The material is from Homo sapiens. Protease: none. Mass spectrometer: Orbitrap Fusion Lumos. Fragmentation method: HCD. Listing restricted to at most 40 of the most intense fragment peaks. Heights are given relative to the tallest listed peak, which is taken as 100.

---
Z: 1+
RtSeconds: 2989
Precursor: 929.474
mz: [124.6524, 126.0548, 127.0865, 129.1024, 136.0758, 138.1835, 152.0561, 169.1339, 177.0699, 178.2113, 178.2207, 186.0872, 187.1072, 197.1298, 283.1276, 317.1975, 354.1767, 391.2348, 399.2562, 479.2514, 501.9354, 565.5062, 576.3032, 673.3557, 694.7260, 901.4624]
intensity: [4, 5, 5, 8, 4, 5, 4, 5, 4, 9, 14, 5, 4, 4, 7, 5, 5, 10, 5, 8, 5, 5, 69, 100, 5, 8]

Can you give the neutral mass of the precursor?
Multiplying (m/z − 1.00728) by 1 gives a neutral mass of 928.467 Da.

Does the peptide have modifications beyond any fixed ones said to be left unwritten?
No modification to report.

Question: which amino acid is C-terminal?
Tyrosine, symbol Y.

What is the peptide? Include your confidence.
NAAPPPVTY, 0.99

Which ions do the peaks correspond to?
136.0758 Y immonium
169.1339 PV-CO internal
186.0872 b2
197.1298 PV internal
283.1276 y2
354.1767 b4
391.2348 PPPV internal
479.2514 y4
576.3032 y5
673.3557 y6

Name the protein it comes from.
5'-3' exoribonuclease 2 (XRN2, Q9H0D6), residues 833 to 841.

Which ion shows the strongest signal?
Ion: y6. m/z: 673.3557. Corresponds to the last 6 residues (PPPVTY), charge 1+.